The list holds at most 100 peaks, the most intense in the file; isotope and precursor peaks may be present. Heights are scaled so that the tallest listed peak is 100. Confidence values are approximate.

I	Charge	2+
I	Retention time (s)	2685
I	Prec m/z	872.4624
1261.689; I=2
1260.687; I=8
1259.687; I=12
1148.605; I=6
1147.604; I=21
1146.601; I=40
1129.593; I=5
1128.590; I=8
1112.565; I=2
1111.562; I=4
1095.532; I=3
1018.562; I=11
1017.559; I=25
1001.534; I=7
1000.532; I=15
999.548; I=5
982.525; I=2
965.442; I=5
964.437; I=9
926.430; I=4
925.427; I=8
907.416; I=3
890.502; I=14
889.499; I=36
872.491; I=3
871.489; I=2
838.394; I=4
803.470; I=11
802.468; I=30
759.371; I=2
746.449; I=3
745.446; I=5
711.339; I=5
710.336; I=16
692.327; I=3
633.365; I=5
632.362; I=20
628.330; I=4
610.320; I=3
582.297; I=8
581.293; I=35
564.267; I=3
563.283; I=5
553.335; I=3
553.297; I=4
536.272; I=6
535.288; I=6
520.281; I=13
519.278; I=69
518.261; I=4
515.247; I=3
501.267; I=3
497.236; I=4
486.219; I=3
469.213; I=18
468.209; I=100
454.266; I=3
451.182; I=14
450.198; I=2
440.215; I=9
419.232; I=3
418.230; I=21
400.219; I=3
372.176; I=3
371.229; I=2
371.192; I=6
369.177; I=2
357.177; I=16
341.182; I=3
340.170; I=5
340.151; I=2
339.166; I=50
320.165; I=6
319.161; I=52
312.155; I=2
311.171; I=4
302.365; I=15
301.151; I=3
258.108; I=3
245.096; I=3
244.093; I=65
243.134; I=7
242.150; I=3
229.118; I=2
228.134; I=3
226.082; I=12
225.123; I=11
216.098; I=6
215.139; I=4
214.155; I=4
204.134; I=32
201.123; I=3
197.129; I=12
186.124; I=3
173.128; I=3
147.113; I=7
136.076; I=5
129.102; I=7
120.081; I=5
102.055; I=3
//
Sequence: QINELEQSGLITVDGK (98%)
Theoretical neutral mass: 1742.9050 Da
Share of listed intensity explained: 86%
Backbone bonds with an ion: 13 of 15
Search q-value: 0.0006
Observed mass: 1742.910 Da
Order taken from the database: Q1-I2, N3-E4
What each peak is:
ion	m/z
b4-17	468.209
y5	519.278
internal-NE	244.093
y3	319.161
b3-17	339.166
y11	1146.601
y9	889.499
b5-17	581.293
y2	204.134
y8	802.468
y10	1017.559
y4	418.230
y11+i	1147.604
y6	632.362
b4-17+i	469.213
b6-17	710.336
internal-INE	357.177
y10-17	1000.532
y9+i	890.502
y5+i	520.281
y12	1259.687
internal-NE-18	226.082
internal-IT-18	197.129
y10+i	1018.562
y8+i	803.470
b2-17	225.123
b5-17+i	582.297
y11-18	1128.590
y12+i	1260.687
b8-17	925.427
y1-18	129.102
y1	147.113
internal-EL	243.134
y10-17+i	1001.534
internal-QS	216.098
internal-LEQ	371.192
y3+i	320.165
y11+2i	1148.605
y11-18+i	1129.593
y10-18	999.548
y6+i	633.365
y7	745.446
b3-17+i	340.170
b6-17+i	711.339
b7-17	838.394
a2	214.155
internal-IT	215.139
b8-17+i	926.430
y3-18	301.151
internal-NE+i	245.096
internal-NELE	486.219
y2-18	186.124
b10-17	1095.532
internal-TV	201.123
y5-18	501.267
internal-EQ	258.108
imm(E)	102.055
b2	242.150
internal-IN	228.134
y4+i	419.232
y7+i	746.449
internal-TV-28	173.128
internal-ELE	372.176
y4-18	400.219
internal-SGLI	371.229
y12+2i	1261.689

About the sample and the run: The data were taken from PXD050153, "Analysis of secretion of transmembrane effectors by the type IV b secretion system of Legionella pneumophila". Species: Legionella pneumophila. Proteins were subjected to digestion with trypsin. MS2 spectra: HCD, acquired on Q Exactive.